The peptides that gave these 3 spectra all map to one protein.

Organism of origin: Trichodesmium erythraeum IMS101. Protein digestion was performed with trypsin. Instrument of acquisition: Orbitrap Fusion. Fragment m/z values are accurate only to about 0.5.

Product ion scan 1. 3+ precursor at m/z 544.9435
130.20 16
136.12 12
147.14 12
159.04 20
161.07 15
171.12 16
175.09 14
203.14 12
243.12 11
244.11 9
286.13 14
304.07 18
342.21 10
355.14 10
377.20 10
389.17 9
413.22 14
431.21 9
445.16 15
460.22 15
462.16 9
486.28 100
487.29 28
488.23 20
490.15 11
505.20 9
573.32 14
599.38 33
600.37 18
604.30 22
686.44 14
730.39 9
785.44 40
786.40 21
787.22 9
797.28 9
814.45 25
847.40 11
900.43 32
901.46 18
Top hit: MAIEVIENEVQTEK
Est. probability: 0.99
Assignments:
- b8, 900.43
- y5, 604.30
- b8 M+1, 901.46
- b4, 445.16
- a2, 175.09
- b2, 203.14
- y1, 147.14
- y7, 847.40
- y3, 377.20
- y4, 505.20

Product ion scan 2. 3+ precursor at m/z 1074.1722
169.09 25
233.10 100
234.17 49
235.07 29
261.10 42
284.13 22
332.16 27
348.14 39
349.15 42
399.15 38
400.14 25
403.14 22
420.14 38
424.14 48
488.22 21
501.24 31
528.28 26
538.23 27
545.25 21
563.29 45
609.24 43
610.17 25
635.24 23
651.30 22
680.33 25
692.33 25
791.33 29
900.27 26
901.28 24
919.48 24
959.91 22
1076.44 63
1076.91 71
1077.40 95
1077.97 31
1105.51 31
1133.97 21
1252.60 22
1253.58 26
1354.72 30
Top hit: M(+15.99)IYNAAYLIPWDQEEDFGEKVETIDSK
Est. probability: 0.99
Assignments:
- a2, 233.10
- y18++, 1076.91
- y2, 234.17
- b3, 424.14
- y5, 563.29
- b5, 609.24
- b2, 261.10
- y3, 349.15
- y10, 1105.51
- y7, 791.33
- b4, 538.23
- y3-NH3, 332.16
- b6, 680.33
- y6, 692.33
- y8, 919.48
- y11, 1252.60
- y5-H2O, 545.25

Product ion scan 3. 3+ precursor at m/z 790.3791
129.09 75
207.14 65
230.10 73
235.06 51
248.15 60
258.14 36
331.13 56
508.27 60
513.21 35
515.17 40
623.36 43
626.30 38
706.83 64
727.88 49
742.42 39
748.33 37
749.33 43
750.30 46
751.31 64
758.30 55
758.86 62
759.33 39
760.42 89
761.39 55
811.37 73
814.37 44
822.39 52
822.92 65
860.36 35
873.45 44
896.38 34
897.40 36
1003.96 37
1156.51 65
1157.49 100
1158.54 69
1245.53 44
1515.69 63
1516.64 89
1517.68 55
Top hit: FSQDFTKPC(+57.02)EQQIHDLFTK
Est. probability: 0.99
Assignments:
- y6, 760.42
- y1-H2O, 129.09
- a2, 207.14
- y12, 1515.69
- y12++, 758.86
- y2, 248.15
- y4, 508.27
- y6 M+1, 761.39
- y13++, 822.39
- b2, 235.06
- y7, 873.45
- y5, 623.36
- y16++, 1003.96

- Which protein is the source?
  Gas vesicle synthesis GvpLGvpF (Tery_2339, Q112L5).

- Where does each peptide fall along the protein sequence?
  FSQDFTKPCEQQIHDLFTK (106-124), MAIEVIENEVQTEK (199-212), MIYNAAYLIPWDQEEDFGEKVETIDSK (213-239).

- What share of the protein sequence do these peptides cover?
  60 of 266 residues, which is 23%.